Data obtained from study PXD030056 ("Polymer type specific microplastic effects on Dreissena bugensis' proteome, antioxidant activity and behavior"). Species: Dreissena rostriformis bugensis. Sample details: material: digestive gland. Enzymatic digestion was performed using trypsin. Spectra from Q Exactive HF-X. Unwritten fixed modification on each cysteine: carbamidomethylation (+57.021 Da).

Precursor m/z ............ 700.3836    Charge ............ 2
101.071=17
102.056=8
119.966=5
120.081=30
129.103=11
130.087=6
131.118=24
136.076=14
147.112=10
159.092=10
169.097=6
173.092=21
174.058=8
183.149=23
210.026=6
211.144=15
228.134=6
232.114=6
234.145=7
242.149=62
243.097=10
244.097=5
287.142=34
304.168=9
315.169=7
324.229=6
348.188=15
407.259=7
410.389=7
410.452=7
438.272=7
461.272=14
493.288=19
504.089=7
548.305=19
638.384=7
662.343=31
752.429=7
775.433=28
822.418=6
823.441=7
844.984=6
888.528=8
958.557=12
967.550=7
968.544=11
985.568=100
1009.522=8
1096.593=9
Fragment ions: y1 +K 147.11, y2 +S 234.15, y3 +N 348.19, y4 +L 461.27, y5 +S 548.31, y6 +N 662.34, y7 +L 775.43, y9 +PI 985.57, y9 2+ 493.29, b1 +[Acetyl]-M 174.06, b2 +L 287.14, y1-H2O 129.10, y1-NH3 130.09, y9-H2O 967.55, y9-NH3 968.54, y10-NH3 1096.59, int(PI-CO) 183.15, int(PI) 211.14, int(LN) 228.13, int(LQ) 242.15, int(LNS) 315.17, int(PIL) 324.23, int(PILN) 438.27, int(PILNSL) 638.38, immonium Q 101.07
Candidates, best first: {"[Acetyl]-MLQPILNSLNSK": 0.99}
PTMs: acetylation on the N-terminus
Chemical formula: C61H106N16O19S
Monoisotopic mass: 1398.7541 Da
Bonds covered: 10 of 11
From protein: Uncharacterized protein (DPMN_108673, A0A9D4QM97)
Stretches of unproven order: P4-I5